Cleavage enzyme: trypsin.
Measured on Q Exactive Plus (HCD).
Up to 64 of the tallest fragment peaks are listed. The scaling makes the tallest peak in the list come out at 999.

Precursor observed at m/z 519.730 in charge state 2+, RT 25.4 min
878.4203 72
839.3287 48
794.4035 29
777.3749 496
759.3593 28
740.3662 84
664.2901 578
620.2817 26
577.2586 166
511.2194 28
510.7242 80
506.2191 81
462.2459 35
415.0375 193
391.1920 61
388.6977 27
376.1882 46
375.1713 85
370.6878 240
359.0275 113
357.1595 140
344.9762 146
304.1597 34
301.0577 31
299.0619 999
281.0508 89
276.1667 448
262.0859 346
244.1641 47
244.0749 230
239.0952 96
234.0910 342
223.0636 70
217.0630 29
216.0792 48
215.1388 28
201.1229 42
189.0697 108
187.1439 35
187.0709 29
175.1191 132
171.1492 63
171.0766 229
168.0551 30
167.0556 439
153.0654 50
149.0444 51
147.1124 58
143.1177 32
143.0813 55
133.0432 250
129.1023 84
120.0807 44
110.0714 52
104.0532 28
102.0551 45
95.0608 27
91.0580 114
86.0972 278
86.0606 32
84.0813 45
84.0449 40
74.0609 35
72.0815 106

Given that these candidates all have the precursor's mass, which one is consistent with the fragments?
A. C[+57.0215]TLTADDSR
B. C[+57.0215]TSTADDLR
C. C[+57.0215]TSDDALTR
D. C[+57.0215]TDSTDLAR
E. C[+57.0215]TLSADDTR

The answer is E. Count the b and y ions that match: 6 for A, 4 for B, 5 for C, 4 for D and 10 for E.

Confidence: 99%
Labelled peaks:
664.2901,y(6)
777.3749,y(7)
276.1667,y(2)
262.0859,b(2)
234.0910,a(2)
86.0972,immonium L/I
133.0432,a(1)
244.0749,b(2)-H2O
577.2586,y(5)
357.1595,b(3)-H2O
175.1191,y(1)
375.1713,b(3)
506.2191,y(4)
510.7242,precursor-H2O 2+
878.4203,y(8)
391.1920,y(3)
201.1229,int. LS
187.1439,int. TL-CO
74.0609,immonium T
187.0709,int. AD
511.2194,precursor-NH3 2+
759.3593,y(7)-H2O
215.1388,int. TL